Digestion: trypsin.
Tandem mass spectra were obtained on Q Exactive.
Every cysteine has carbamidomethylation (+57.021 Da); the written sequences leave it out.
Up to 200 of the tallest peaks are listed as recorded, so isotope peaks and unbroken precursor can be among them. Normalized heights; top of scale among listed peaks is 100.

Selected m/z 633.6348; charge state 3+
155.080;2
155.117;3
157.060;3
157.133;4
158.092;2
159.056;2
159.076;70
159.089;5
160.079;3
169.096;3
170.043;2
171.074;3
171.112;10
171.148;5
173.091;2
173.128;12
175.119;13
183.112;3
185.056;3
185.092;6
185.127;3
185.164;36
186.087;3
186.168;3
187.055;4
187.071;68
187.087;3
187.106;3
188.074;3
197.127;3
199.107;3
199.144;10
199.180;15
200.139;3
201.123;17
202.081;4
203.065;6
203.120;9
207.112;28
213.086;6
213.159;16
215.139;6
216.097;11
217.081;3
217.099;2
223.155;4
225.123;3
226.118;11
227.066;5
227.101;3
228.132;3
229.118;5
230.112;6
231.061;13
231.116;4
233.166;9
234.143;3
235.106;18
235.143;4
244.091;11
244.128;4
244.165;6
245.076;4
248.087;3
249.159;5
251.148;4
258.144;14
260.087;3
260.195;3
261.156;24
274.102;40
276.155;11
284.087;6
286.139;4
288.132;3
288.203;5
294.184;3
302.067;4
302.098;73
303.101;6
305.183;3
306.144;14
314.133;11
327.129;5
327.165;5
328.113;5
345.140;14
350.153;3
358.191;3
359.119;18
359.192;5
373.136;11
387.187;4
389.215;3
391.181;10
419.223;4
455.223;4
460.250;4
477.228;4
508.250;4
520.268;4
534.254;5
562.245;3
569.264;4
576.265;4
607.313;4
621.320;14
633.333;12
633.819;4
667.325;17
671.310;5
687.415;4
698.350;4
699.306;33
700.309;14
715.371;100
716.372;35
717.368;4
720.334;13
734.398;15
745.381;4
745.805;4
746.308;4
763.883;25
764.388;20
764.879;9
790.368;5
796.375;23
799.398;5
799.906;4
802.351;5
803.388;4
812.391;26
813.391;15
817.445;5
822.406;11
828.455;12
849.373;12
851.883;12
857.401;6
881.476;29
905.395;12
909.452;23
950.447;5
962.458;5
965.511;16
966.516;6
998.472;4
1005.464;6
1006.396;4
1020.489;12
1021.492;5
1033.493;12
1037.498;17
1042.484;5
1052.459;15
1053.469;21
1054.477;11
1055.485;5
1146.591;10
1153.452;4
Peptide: not identified
Measured neutral mass: 1897.883 Da